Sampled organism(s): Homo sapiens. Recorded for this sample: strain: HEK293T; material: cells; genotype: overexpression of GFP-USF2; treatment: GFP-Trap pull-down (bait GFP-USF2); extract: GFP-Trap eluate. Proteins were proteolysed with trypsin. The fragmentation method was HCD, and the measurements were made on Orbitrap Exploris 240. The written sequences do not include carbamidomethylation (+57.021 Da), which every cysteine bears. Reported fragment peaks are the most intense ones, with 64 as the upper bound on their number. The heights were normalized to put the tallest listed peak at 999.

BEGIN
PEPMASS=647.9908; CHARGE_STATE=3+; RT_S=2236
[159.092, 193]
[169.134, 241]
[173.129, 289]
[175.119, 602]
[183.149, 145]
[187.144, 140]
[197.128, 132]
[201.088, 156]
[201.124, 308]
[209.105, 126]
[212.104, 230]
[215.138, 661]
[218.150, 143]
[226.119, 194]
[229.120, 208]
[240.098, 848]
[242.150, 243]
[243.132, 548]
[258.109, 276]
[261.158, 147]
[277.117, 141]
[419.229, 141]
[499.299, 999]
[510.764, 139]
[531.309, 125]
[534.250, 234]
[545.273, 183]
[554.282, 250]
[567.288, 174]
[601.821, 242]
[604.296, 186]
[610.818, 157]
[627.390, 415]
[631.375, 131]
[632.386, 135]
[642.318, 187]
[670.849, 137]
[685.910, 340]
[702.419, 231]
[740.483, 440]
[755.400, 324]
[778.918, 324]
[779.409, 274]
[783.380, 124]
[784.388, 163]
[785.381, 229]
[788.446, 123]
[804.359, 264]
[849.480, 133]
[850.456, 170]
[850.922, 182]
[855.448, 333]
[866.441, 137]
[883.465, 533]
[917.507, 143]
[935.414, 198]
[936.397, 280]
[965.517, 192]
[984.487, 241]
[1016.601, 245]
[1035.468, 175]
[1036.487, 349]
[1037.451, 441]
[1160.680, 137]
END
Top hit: LEMDLKDLEAHIDSANK
Estimated confidence: confident, 99%
Competing matches: n/a
Mods: none
Elemental formula: C82H136N22O30S
Matched intensity: 18%
Bond coverage: 8 of 16
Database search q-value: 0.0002
Species: Homo sapiens
Neutral mass: 1940.951 Da
Interpreted peaks: 215.138 = a2, 243.132 = b2, 261.158 = y2, 419.229 = y4, 534.250 = y5, 567.288 = y15 3+, 642.318 = prec-NH3 3+, 670.849 = y12 2+, 784.388 = y7, 855.448 = y8, 984.487 = y9